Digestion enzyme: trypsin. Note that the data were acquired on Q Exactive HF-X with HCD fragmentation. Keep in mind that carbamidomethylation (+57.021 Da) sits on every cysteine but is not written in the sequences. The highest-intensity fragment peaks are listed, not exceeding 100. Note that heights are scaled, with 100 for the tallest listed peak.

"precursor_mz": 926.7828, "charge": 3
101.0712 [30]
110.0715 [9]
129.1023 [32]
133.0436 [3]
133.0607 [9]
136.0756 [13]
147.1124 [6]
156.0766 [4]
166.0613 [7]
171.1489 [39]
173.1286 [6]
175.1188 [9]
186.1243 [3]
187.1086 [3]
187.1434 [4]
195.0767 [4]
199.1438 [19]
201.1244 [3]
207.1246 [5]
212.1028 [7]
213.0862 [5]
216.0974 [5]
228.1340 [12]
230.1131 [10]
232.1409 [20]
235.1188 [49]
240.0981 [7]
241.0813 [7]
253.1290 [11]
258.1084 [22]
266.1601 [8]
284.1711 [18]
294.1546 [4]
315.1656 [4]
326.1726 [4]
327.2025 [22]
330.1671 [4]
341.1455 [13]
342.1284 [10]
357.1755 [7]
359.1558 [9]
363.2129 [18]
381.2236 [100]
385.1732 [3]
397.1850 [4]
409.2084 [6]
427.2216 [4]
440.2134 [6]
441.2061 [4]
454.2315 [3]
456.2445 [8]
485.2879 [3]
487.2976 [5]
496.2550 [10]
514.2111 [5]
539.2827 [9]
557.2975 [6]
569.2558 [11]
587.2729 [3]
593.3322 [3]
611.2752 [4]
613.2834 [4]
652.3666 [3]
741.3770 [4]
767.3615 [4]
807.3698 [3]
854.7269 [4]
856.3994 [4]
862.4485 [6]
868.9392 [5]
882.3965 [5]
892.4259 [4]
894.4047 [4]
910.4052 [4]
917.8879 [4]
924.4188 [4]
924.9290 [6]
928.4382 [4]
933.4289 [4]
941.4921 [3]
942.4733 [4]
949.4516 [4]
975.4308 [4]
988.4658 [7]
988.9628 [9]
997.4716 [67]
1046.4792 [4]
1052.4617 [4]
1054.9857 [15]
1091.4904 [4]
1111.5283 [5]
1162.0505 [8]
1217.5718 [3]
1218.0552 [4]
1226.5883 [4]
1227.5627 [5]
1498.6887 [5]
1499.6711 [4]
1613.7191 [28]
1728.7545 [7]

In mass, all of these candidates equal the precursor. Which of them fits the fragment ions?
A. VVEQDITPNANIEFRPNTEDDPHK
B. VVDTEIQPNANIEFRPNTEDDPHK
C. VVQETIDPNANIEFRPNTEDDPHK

Candidate C. Matching the b and y ions to the spectrum gives 11 for A, 9 for B and 15 for C.

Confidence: 0.99
Ion assignments: imm Q (101.0712) | imm H (110.0715) | y1-H2O (129.1023) | y1 (147.1124) | a2 (171.1489) | b2 (199.1438) | PH-CO internal (207.1246) | PN internal (212.1028) | DP internal (213.0862) | NT internal (216.0974) | VQ internal (228.1340) | QE-CO internal (230.1131) | PH internal (235.1188) | QE-H2O internal (240.0981) | QE internal (258.1084) | y2-H2O (266.1601) | y2 (284.1711) | IDP internal (326.1726) | b3 (327.2025) | TID internal (330.1671) | QET-H2O internal (341.1455) | VQE internal (357.1755) | QET internal (359.1558) | y3-H2O (363.2129) | y3 (381.2236) | PNAN internal (397.1850) | TIDP internal (427.2216) | IDPN internal (440.2134) | b4 (456.2445) | y4 (496.2550) | b5-H2O (539.2827) | b5 (557.2975) | y5 (611.2752) | b6-H2O (652.3666) | y14(2+) (856.3994) | y17-H2O(2+) (988.4658) | y17-NH3(2+) (988.9628) | y17(2+) (997.4716) | y18-NH3(2+) (1046.4792) | y9 (1052.4617) | y18(2+) (1054.9857) | y19(2+) (1111.5283) | y20(2+) (1162.0505) | y21-H2O(2+) (1217.5718) | y21-NH3(2+) (1218.0552)